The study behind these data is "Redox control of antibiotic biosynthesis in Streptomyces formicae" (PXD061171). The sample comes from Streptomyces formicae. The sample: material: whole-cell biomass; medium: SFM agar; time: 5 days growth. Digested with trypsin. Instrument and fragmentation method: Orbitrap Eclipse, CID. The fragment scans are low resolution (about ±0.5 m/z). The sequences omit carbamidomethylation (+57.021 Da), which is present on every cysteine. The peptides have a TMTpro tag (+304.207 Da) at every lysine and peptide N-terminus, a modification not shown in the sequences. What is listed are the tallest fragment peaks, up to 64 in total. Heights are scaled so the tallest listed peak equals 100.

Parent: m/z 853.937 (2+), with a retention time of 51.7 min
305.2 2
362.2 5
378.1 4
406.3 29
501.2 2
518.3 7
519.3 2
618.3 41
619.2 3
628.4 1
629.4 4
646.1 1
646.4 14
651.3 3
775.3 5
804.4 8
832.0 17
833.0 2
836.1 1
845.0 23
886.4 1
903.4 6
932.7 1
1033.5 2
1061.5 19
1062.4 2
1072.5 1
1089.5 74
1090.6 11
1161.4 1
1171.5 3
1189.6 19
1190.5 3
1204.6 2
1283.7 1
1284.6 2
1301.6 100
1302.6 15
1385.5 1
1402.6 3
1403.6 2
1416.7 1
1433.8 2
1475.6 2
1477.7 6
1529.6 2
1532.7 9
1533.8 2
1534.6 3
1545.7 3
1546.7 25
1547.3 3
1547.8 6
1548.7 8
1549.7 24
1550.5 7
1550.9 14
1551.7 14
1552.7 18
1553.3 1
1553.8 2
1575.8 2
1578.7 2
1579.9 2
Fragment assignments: 518.3 y4 | 646.4 y5 | 775.3 y6 | 903.4 y7 | 1089.5 y9 | 1204.6 y10 | 1301.6 y11 | 651.3 y11^2+ | 406.3 b1 | 618.3 b3 | 804.4 b5 | 1061.5 b7 | 1189.6 b8 | 1433.8 b10 | 1532.7 b11 | 628.4 y5-H2O | 629.4 y5-NH3 | 1284.6 y11-NH3 | 1171.5 b8-H2O | 1416.7 b10-NH3 | 1033.5 a7 | 845.0 parent-H2O^2+ | 519.3 y4 isotope | 619.2 b3 isotope | 1062.4 b7 isotope | 1090.6 y9 isotope | 1190.5 b8 isotope | 1302.6 y11 isotope | 1533.8 b11 isotope
First choice: TPDGEQEQPFVR
P(correct): 0.99
Formula: C68[13C]7H116N18[15N]2O25
Calculated mass: 1705.8596 Da
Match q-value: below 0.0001
From protein: Tricorn protease homolog (KY5_2665c, A0A291Q885)
Organism: Streptomyces formicae
Observed mass: 1705.859 Da
Stretches of unproven order: G4-E5, P9-F10